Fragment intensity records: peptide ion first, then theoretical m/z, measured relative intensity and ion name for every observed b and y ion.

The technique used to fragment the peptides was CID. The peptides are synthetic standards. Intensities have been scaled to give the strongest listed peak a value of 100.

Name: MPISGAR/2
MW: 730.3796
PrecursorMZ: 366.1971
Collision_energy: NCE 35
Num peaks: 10
175.119 2 y1
229.101 9 b2
252.150 8 y5(2+)
300.677 100 y6(2+)
303.178 12 y3
342.185 33 b3
390.210 41 y4
429.217 5 b4
503.294 48 y5
600.346 79 y6

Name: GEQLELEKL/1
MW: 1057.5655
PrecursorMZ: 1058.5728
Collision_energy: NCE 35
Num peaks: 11
315.130 7 b3
389.239 3 y3
428.214 13 b4
502.324 24 y4
557.257 28 b5
631.366 10 y5
670.341 47 b6
744.450 10 y6
799.383 100 b7
872.509 19 y7
927.478 11 b8

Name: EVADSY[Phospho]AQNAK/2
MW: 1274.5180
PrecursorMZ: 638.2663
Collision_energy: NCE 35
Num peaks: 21
218.150 7 y2
229.118 7 b2
300.155 6 b3
332.193 23 y3
415.182 7 b4
431.179 17 y7(2+)
460.251 22 y4
488.692 70 y8(2+)
502.214 6 b5
524.211 100 y9(2+)
531.289 62 y5
573.745 4 y10(2+)
745.244 4 b6
774.318 66 y6
816.281 4 b7
861.350 89 y7
944.340 4 b8
976.377 56 y8
1047.414 59 y9
1058.383 2 b9
1129.420 4 b10

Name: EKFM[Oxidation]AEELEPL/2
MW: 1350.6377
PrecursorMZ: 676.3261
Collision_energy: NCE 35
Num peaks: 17
229.155 43 y2
358.197 3 y3
376.668 3 b6(2+)
471.281 2 y4
552.249 10 b4
562.252 5 b9(2+)
600.324 12 y5
610.779 18 b10(2+)
611.805 3 y10(2+)
623.286 11 b5
729.367 3 y6
752.328 6 b6
800.404 5 y7
881.371 5 b7
994.455 10 b8
1094.507 3 y9
1123.498 100 b9

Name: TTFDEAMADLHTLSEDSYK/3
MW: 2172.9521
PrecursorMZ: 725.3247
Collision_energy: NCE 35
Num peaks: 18
397.208 1 y3
465.198 1 b4
540.254 1 y9(2+)
594.241 2 b5
596.796 6 y10(2+)
654.309 5 y11(2+)
665.278 1 b6
667.290 2 b12(2+)
689.828 7 y12(2+)
755.348 10 y13(2+)
790.867 14 y14(2+)
841.394 1 y7
855.388 11 y15(2+)
912.901 25 y16(2+)
942.441 2 y8
982.382 1 b9
986.436 100 y17(2+)
1036.959 2 y18(2+)

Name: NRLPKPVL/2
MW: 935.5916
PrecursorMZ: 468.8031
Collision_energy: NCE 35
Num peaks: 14
231.170 2 y2
271.151 8 b2
277.189 4 y5(2+)
305.195 1 b5(2+)
328.223 32 y3
353.722 22 b6(2+)
384.235 22 b3
403.256 100 b7(2+)
411.782 4 y7(2+)
456.318 2 y4
481.288 3 b4
553.371 4 y5
609.383 83 b5
666.455 3 y6